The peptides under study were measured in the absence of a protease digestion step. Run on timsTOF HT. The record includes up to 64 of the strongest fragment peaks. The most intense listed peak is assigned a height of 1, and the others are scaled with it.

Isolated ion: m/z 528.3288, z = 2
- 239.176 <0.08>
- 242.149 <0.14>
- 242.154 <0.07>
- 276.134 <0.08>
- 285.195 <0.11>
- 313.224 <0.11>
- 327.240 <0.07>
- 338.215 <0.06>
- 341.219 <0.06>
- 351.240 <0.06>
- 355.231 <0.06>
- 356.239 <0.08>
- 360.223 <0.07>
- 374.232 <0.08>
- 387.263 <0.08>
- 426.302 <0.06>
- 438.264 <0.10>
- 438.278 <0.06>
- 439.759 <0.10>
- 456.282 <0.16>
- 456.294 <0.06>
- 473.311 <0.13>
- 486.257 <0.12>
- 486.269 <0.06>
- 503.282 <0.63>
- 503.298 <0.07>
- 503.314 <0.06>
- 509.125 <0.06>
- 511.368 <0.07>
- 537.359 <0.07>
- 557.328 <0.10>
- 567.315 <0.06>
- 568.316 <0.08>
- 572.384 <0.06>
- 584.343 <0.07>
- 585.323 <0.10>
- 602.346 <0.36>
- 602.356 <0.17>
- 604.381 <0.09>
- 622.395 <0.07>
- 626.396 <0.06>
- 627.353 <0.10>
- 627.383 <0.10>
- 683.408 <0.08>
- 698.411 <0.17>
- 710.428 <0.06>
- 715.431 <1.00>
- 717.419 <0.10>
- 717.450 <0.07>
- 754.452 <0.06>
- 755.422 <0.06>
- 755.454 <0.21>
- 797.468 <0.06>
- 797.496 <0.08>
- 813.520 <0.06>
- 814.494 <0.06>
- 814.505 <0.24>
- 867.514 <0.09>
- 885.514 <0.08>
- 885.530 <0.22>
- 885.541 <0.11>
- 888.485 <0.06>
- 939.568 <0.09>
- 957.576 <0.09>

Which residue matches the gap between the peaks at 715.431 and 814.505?
The match is valine (V): gap 99.074, residue mass 99.068.

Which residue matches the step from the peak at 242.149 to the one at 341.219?
A gap of 99.070 fits valine (V), residue mass 99.068.

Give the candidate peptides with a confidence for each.
VAAVIVKDQL [99%]

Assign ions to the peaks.
242.149 [b3]; 313.224 [a4]; 341.219 [b4]; 355.231 [internal AAVI]; 456.282 [internal IVKD]; 486.257 [y4-NH3]; 503.282 [y4]; 584.343 [y5-H2O]; 585.323 [y5-NH3]; 602.346 [y5]; 698.411 [y6-NH3]; 715.431 [y6]; 797.468 [y7-NH3]; 814.505 [y7]; 867.514 [y8-H2O]; 885.541 [y8]; 939.568 [y9-NH3]

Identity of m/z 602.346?
The peak at m/z 602.346 belongs to y5, i.e. the last 5 residues (VKDQL), charge 1+.

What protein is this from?
Aldehyde dehydrogenase family 3 member A2 (Aldh3a2, P47740), residues 475 to 484.

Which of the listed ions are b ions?
b3 and b4.